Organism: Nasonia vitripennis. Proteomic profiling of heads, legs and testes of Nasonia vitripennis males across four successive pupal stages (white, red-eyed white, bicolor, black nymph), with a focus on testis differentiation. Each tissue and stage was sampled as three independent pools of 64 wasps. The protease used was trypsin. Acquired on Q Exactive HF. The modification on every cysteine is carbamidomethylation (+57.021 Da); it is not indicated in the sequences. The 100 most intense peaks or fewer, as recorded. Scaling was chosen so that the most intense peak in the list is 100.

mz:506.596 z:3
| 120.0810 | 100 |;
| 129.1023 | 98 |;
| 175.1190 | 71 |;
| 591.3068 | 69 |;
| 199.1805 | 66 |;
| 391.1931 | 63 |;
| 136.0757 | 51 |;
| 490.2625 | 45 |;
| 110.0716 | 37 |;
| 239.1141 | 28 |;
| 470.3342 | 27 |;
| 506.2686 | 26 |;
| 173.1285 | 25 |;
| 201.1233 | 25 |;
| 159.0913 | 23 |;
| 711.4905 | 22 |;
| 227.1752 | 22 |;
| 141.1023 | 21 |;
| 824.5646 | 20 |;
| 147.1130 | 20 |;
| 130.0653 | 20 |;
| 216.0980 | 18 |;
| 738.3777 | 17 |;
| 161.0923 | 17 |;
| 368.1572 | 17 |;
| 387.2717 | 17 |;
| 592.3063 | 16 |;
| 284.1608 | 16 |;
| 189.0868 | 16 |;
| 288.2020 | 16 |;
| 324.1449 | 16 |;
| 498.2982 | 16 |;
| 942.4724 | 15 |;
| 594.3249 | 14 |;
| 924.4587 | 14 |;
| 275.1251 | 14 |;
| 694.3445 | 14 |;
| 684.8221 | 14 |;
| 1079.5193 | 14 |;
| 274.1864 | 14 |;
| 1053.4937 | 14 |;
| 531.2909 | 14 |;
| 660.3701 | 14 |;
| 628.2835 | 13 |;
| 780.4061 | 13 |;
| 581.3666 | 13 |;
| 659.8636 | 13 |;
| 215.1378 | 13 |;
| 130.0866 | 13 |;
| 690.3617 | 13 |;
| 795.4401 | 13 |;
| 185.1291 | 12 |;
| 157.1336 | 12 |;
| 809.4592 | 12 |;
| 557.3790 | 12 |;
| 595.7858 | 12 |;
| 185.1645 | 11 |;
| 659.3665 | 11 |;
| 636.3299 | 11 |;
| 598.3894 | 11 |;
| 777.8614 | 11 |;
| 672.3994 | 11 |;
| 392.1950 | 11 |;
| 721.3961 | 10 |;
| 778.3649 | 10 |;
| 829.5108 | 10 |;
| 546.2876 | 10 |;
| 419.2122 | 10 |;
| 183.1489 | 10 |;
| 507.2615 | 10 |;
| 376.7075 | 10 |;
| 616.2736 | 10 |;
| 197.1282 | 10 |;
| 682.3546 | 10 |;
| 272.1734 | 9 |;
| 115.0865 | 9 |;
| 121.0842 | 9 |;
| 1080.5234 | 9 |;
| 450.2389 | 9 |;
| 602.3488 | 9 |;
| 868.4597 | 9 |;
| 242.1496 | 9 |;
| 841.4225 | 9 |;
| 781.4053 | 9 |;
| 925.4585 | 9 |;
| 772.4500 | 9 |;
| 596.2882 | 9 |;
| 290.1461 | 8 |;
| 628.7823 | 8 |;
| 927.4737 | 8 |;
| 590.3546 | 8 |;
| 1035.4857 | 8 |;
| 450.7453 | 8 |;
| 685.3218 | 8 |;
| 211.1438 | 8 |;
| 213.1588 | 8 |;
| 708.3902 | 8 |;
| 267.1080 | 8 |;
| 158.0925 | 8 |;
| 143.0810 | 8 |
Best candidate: LLTHEWFTVTDR [99%]
Modified residues: none | Chemical formula: C70H104N18O20 | Theoretical neutral mass: 1516.7674 Da | Intensity explained: 39% | Precursor neutral mass: 1516.766 Da | Stretches of unproven order: none
Fragment matches: 110.07 H immonium, 120.08 F immonium, 121.08 F immonium isotope, 158.09 y1-NH3, 159.09 W immonium, 175.12 y1, 199.18 a2, 227.18 b2, 290.15 y2, 368.16 internal-THE, 391.19 y3, 392.20 y3 isotope, 490.26 y4, 591.31 y5, 592.31 y5 isotope, 594.32 b5, 595.79 y9 2+, 596.29 y9 2+ isotope, 738.38 y6, 780.41 b6, 781.41 b6 isotope, 924.46 y7, 925.46 y7 isotope, 927.47 b7, 1035.49 y8-H2O, 1053.49 y8